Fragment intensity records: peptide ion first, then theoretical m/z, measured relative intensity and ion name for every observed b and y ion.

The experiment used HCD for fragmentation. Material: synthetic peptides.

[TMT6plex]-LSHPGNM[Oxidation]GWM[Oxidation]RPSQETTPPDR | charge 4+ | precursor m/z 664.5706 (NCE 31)
175.119	19	y1
242.629	3	y4²⁺
284.176	5	b3²⁺
361.213	11	b5²⁺
418.235	5	b6²⁺
430.286	11	b2
484.251	11	y4
491.753	8	b7²⁺
510.250	3	b11³⁺
520.263	3	b8²⁺
567.345	97	b3
585.299	5	y5
642.321	5	y11²⁺
686.347	5	y6
690.994	5	b16³⁺
696.979	100	y18³⁺
715.838	5	y12²⁺
724.677	3	b17³⁺
815.389	3	y7
837.389	14	y14²⁺
910.906	3	y15²⁺
967.928	5	y16²⁺
996.439	5	y17²⁺
1086.512	5	b17²⁺
1127.533	5	y10

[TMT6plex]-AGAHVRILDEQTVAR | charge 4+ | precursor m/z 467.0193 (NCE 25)
173.116	2	y3²⁺
175.119	13	y1
223.640	5	y4²⁺
246.156	34	y2
274.503	4	b6³⁺
283.666	16	b4²⁺
287.669	2	y5²⁺
312.198	4	b7³⁺
333.200	2	b5²⁺
345.224	52	y3
349.892	5	b8³⁺
358.229	2	b2
388.235	52	b9³⁺
411.251	5	b6²⁺
429.266	15	b3
431.249	38	b10³⁺
446.272	96	y4
473.935	39	b11³⁺
507.618	5	b12³⁺
524.335	14	b8²⁺
574.331	14	y5
581.848	61	b9²⁺
600.838	7	y10²⁺
646.370	100	b10²⁺
650.373	12	y11²⁺
703.373	5	y6
710.399	40	b11²⁺
718.902	2	y12²⁺
760.923	12	b12²⁺

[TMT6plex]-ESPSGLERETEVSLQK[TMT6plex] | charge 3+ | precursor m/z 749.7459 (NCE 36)
359.213	89	b1
376.276	100	y1
446.245	67	b2
504.334	78	y2
543.298	33	b3
607.814	11	b9²⁺
617.418	33	y3
630.330	22	b4
659.880	56	y9²⁺
687.351	56	b5
704.450	100	y4
722.859	44	b11²⁺
800.435	56	b6
803.519	56	y5
815.910	33	b13²⁺
872.452	22	b14²⁺
901.497	78	y14²⁺
929.478	56	b7
932.561	22	y6
936.481	44	b15²⁺
945.013	100	y15²⁺
1033.609	22	y7
1162.652	22	y8
1444.712	11	b11

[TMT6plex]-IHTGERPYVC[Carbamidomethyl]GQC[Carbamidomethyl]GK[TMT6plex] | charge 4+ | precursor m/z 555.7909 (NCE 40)
240.660	7	b2²⁺
291.184	3	b3²⁺
297.168	6	y3²⁺
319.695	2	b4²⁺
343.254	28	b1
376.276	41	y1
384.216	2	b5²⁺
395.219	4	b8³⁺
428.242	3	b9³⁺
433.297	100	y2
462.267	12	b6²⁺
480.313	15	b2
510.793	3	b7²⁺
592.325	36	b8²⁺
593.328	62	y3
641.859	21	b9²⁺
721.874	9	b10²⁺
750.385	13	b11²⁺
767.425	5	b5
778.408	5	y5
814.414	5	b12²⁺

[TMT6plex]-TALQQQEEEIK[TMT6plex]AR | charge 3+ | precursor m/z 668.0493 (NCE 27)
175.119	76	y1
246.156	15	y2
302.211	9	y3²⁺
331.218	50	b1
358.753	82	y4²⁺
402.255	56	b2
423.274	91	y5²⁺
487.795	88	y6²⁺
515.339	85	b3
552.317	18	y7²⁺
603.414	18	y3
616.346	21	y8²⁺
643.398	100	b4
680.375	21	y9²⁺
716.498	18	y4
744.404	24	y10²⁺
771.456	38	b5
800.946	26	y11²⁺
836.465	47	y12²⁺
845.541	12	y5
878.996	29	b11²⁺
899.515	15	b6
914.514	59	b12²⁺
974.583	15	y6
1028.557	26	b7
1103.626	18	y7
1157.600	18	b8
1231.684	9	y8
1286.643	15	b9
1359.743	6	y9
1399.727	3	b10

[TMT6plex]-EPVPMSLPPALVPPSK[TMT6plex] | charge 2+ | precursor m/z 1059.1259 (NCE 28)
359.213	16	b1
376.276	2	y1
456.266	1	b2
555.334	21	b3
560.361	2	y3
567.858	8	y9²⁺
657.413	100	y4
756.482	6	y5
781.963	4	y13²⁺
783.427	4	b5
870.459	6	b6
880.023	4	y15²⁺
983.543	35	b7
1037.656	3	y8
1080.596	1	b8
1134.708	26	y9
1247.792	1	y10
1361.770	3	b11
1460.838	15	b12
1562.918	2	y13

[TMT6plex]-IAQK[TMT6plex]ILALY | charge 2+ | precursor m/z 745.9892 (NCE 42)
182.081	3	y1
295.165	2	y2
343.254	32	b1
414.291	23	b2
450.308	82	b4²⁺
506.850	89	b5²⁺
542.350	26	b3
563.392	100	b6²⁺
598.910	60	b7²⁺
655.452	10	b8²⁺
899.608	7	b4
949.628	5	y6
1012.692	6	b5
1077.687	2	y7
1125.776	4	b6
1148.724	7	y8
1196.813	1	b7

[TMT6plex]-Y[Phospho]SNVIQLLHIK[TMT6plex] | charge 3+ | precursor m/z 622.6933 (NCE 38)
313.713	59	y3²⁺
370.255	11	y4²⁺
376.276	96	y1
426.797	5	y5²⁺
473.200	6	b1
489.360	100	y2
490.826	3	y6²⁺
547.368	2	y7²⁺
560.232	2	b2
626.419	87	y3
674.275	32	b3
689.360	5	b9²⁺
739.503	27	y4
745.902	1	b10²⁺
773.343	82	b4
852.587	11	y5
886.427	41	b5
980.645	5	y6
1014.486	27	b6
1093.729	1	y7
1127.570	12	b7
1240.654	8	b8

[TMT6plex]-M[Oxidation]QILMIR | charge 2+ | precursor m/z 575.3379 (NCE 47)
175.119	100	y1
288.203	12	y2
419.243	5	y3
505.264	8	b2
532.328	5	y4
618.348	6	b3
645.412	6	y5
731.432	4	b4
773.470	8	y6

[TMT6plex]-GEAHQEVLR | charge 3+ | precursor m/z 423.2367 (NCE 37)
175.119	90	y1
287.192	9	b1
288.203	20	y2
312.669	7	b4²⁺
376.698	10	b5²⁺
387.271	28	y3
416.234	85	b2
441.219	11	b6²⁺
487.271	100	b3
516.314	45	y4
624.330	23	b4
644.373	57	y5

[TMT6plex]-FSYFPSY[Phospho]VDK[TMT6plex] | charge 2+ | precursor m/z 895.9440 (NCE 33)
376.276	100	y1
377.239	38	b1
464.271	36	b2
491.303	15	y2
509.246	9	y6²⁺
582.781	3	y7²⁺
590.371	10	y3
627.334	63	b3
774.402	82	b4
833.401	6	y4
871.455	2	b5
920.433	6	y5
958.487	5	b6
1017.486	75	y6
1164.554	20	y7
1201.517	1	b7
1300.585	3	b8
1327.617	8	y8
1414.649	12	y9
1415.612	25	b9

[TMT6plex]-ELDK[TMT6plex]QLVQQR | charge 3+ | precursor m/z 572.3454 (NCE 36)
175.119	55	y1
303.178	4	y2
359.213	22	b1
431.236	10	y3
472.297	9	b2
472.794	19	b4²⁺
530.305	12	y4
536.824	66	b5²⁺
564.856	100	y7²⁺
587.324	67	b3
593.366	77	b6²⁺
622.370	12	y8²⁺
642.900	70	b7²⁺
643.389	52	y5
678.912	31	y9²⁺
706.929	44	b8²⁺
770.959	43	b9²⁺
771.447	39	y6
1185.724	3	b6